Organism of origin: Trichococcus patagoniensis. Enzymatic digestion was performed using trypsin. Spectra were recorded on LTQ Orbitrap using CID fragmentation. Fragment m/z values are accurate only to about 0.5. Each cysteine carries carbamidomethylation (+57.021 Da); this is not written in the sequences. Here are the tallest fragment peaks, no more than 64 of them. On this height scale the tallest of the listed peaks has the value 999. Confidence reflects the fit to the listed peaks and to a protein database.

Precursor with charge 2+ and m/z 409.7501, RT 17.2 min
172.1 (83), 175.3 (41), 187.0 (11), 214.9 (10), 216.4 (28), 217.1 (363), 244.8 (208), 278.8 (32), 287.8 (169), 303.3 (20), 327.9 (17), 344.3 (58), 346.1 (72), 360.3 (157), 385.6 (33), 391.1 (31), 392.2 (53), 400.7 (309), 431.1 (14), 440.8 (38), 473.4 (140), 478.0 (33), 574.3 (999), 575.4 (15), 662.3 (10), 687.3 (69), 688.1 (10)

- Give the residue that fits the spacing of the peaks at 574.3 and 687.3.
  The gap amounts to 113.0; the matching residue is leucine or isoleucine (L/I) at residue mass 113.1.

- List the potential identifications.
  MITLGKR, very high, 99%

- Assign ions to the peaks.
  175.3	y1
303.3	y2
360.3	y3
473.4	y4
574.3	y5
287.8	y5^2+
687.3	y6
344.3	y6^2+
244.8	b2
346.1	b3
278.8	y5-18^2+
217.1	a2
400.7	p-18^2+
575.4	y5 isotope

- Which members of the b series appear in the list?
  b2 and b3.

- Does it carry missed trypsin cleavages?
  It contains 1, located after K6.

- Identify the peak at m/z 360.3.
  The signal at m/z 360.3 is annotated y3: the last 3 residues (GKR), charge 1+.